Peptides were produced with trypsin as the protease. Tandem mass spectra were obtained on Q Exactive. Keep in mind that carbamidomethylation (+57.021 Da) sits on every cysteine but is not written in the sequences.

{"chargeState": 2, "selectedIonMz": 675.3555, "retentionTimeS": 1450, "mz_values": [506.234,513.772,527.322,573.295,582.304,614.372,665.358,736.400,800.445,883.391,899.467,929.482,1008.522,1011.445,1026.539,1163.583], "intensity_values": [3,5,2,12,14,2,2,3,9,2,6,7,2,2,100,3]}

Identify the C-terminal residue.
R, arginine.

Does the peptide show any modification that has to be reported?
No, none.

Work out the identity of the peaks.
513.77: y9++, 527.32: y5, 573.30: y10-H2O++, 582.30: y10++, 614.37: y6, 800.45: y7, 929.48: y8, 1008.52: y9-H2O, 1026.54: y9, 1163.58: y10

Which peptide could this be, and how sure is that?
SVHPEWSPAAIR (prob. 0.99)

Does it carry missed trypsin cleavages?
No site was missed.

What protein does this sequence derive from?
Subtilisin-like protease SBT1.7 (SBT1.7, O65351), residues 557 to 568; number of other genes with the same peptide: 4.

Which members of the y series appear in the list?
y5, y6, y7, y8, y9 and y10.

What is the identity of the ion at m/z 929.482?
mz=929.482; ion=y8; description=the last 8 residues (EWSPAAIR), charge 1+